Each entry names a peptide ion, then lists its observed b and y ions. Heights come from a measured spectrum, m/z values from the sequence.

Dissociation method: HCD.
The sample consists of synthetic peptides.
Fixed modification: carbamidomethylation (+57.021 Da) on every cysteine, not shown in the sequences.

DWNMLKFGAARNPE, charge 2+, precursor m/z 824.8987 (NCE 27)
148.060 4 y1
245.113 26 y2
302.114 29 b2
359.156 7 y3
416.156 73 b3
495.262 7 y9(2+)
515.257 9 y4
547.197 39 b4
551.804 6 y10(2+)
586.294 13 y5
617.324 9 y11(2+)
645.824 8 b11(2+)
657.331 9 y6
660.281 16 b5
674.346 25 y12(2+)
702.846 28 b12(2+)
714.353 59 y7
751.372 8 b13(2+)
767.385 49 y13(2+)
788.376 2 b6
861.421 100 y8
935.444 18 b7
989.516 65 y9
992.466 4 b8
1063.503 3 b9
1102.600 30 y10
1233.641 9 y11
1290.641 4 b11
1347.684 3 y12
1404.684 3 b12

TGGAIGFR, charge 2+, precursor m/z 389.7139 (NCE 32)
159.076 56 b2
175.119 72 y1
216.098 59 b3
246.650 2 y4(2+)
287.135 15 b4
322.187 6 y2
379.209 85 y3
492.293 65 y4
563.330 34 y5
620.352 86 y6
677.373 100 y7

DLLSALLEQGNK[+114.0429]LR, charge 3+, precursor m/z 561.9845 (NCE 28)
175.119 11 y1
229.118 97 b2
288.203 12 y2
342.202 22 b3
351.206 3 y5(2+)
415.236 6 y6(2+)
429.234 6 b4
479.757 10 y7(2+)
500.271 3 b5
530.341 7 y3
536.299 30 y8(2+)
592.841 33 y9(2+)
613.356 4 b6
628.359 34 y10(2+)
644.384 9 y4
671.875 100 y11(2+)
701.405 41 y5
726.440 1 b7
728.418 85 y12(2+)
755.417 2 b13(2+)
829.464 33 y6
958.506 39 y7
1071.591 18 y8
1184.675 2 y9

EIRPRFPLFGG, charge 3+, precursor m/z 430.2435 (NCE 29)
133.061 48 y2
280.129 5 y3
326.698 4 b5(2+)
399.235 2 b3
400.232 11 b6(2+)
448.759 6 b7(2+)
496.288 23 b4
505.301 100 b8(2+)
578.835 47 b9(2+)
607.346 25 b10(2+)
1009.594 1 b8

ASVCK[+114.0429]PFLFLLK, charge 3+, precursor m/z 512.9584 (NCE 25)
147.113 7 y1
159.076 23 b2
258.145 3 b3
260.197 10 y2
260.678 2 y4(2+)
317.220 2 y5(2+)
330.660 11 b5(2+)
373.281 9 y3
379.187 3 b6(2+)
418.175 11 b4
439.281 50 y7(2+)
452.721 4 b7(2+)
509.263 3 b8(2+)
520.349 39 y4
560.350 25 y8(2+)
633.433 37 y5
639.339 6 b10(2+)
640.365 68 y9(2+)
660.313 22 b5
689.899 64 y10(2+)
733.415 35 y11(2+)
757.366 2 b6
780.502 25 y6
877.555 100 y7
904.435 7 b7
1017.519 3 b8
1119.693 6 y8

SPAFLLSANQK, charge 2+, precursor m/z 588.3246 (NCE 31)
147.113 7 y1
185.092 62 b2
256.129 89 b3
275.171 9 y2
389.214 22 y3
403.198 35 b4
460.251 21 y4
516.282 23 b5
544.809 20 y10(2+)
547.283 77 y5
629.366 7 b6
660.367 100 y6
716.398 2 b7
773.452 88 y7
787.435 1 b8
920.520 65 y8
991.557 48 y9
1088.610 1 y10

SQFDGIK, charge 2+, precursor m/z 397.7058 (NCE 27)
147.113 17 y1
216.098 37 b2
260.197 3 y2
317.218 30 y3
354.190 2 y6(2+)
432.245 14 y4
579.314 100 y5
707.372 4 y6

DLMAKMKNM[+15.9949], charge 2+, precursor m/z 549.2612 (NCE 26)
166.053 25 y1
229.118 64 b2
280.096 22 y2
334.167 5 y5(2+)
360.159 35 b3
369.685 10 y6(2+)
408.191 14 y3
431.196 24 b4
435.206 100 y7(2+)
466.738 8 b8(2+)
491.748 53 y8(2+)
539.232 45 y4
559.291 5 b5
667.327 47 y5
690.331 11 b6
738.364 72 y6
818.426 12 b7
869.404 49 y7
932.469 10 b8

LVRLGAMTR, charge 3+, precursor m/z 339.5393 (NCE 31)
175.119 31 y1
185.134 1 b3(2+)
213.160 1 b2
270.187 1 b5(2+)
276.167 9 y2
369.261 5 b3
402.729 25 y7(2+)
407.207 11 y3
452.263 100 y8(2+)
478.244 4 y4
535.266 9 y5
539.366 5 b5
610.404 4 b6
648.350 13 y6

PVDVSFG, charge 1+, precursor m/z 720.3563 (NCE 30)
197.128 15 b2
223.108 7 y2
310.140 10 y3
312.155 100 b3
409.208 3 y4
411.224 84 b4
498.256 56 b5
524.235 5 y5
645.324 18 b6

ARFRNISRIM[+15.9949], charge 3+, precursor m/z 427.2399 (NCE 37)
166.053 73 y1
228.146 68 b2
266.161 100 b4(2+)
279.137 12 y2
323.183 90 b5(2+)
379.725 39 b6(2+)
423.241 71 b7(2+)
501.291 34 b8(2+)
522.270 93 y4
526.787 32 y8(2+)
531.315 27 b4
557.833 41 b9(2+)
635.354 17 y5
645.358 17 b5
845.474 24 b7

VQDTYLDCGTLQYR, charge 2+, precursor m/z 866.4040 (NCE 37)
175.119 26 y1
228.134 45 b2
338.182 20 y2
343.161 22 b3
444.209 8 b4
449.216 8 y7(2+)
466.241 15 y3
579.325 11 y4
607.272 1 b5
680.373 8 y5
720.356 2 b6
737.394 25 y6
897.425 100 y7
995.414 5 b8
1012.452 70 y8
1125.536 59 y9
1288.599 29 y10
1389.647 20 y11
1504.674 32 y12

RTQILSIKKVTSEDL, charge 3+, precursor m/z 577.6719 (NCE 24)
132.102 30 y1
247.129 50 y2
350.211 10 b6(2+)
386.215 10 b3
499.299 40 b4
584.382 30 b10(2+)
612.383 20 b5
634.906 30 b11(2+)
678.422 10 b12(2+)
699.415 20 b6
742.943 100 b13(2+)
800.457 80 b14(2+)
812.499 10 b7
919.509 10 y8

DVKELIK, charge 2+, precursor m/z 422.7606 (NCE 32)
147.113 60 y1
215.103 10 b2
260.197 14 y2
315.713 13 y5(2+)
343.198 4 b3
365.247 45 y6(2+)
373.281 13 y3
472.240 29 b4
502.324 41 y4
585.324 31 b5
630.419 100 y5
698.408 5 b6
729.487 5 y6